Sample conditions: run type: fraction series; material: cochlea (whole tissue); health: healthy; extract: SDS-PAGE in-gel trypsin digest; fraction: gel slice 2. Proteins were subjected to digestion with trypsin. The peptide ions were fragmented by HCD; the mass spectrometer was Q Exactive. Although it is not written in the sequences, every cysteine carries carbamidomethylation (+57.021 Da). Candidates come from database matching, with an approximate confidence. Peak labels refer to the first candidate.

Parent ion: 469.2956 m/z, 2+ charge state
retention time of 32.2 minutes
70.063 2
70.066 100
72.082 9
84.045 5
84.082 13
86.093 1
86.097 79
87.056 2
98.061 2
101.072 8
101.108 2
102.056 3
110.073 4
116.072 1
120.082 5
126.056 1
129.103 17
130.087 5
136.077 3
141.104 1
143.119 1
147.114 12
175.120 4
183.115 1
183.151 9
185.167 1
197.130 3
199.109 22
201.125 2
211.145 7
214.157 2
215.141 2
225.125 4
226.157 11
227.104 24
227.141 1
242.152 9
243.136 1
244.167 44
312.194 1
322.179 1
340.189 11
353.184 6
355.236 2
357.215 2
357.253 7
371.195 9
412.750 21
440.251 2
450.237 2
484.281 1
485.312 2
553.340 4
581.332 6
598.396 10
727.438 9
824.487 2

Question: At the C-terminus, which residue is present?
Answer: Lysine, i.e. K.

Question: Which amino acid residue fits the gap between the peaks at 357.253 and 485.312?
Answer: Delta = 128.059; match: glutamine (Q) (residue mass 128.059).

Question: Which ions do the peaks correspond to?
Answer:
* 147.114 = y1
* 244.167 = y2
* 357.253 = y3
* 485.312 = y4
* 598.396 = y5
* 727.438 = y6
* 824.487 = y7
* 412.750 = y7 2+
* 211.145 = b2
* 340.189 = b3
* 581.332 = b5
* 129.103 = y1-H2O
* 130.087 = y1-NH3
* 226.157 = y2-H2O
* 227.141 = y2-NH3
* 322.179 = b3-H2O
* 183.151 = a2
* 312.194 = a3
* 553.340 = a5
* 199.109 = internal PE-CO
* 214.157 = internal LQ-CO
* 215.141 = internal EL-CO
* 225.125 = internal EL-H2O
* 227.104 = internal PE
* 242.152 = internal LQ
* 243.136 = internal EL
* 353.184 = internal ELQ-H2O
* 355.236 = internal LQL
* 371.195 = internal ELQ
* 484.281 = internal ELQL
* 70.066 = imm P
* 84.045 = imm E-H2O
* 84.082 = imm K-NH3
* 86.097 = imm L/I
* 101.072 = imm Q
* 101.108 = imm K
* 102.056 = imm E

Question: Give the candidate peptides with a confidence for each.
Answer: LPELQLPK (99%)

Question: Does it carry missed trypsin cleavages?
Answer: No missed sites.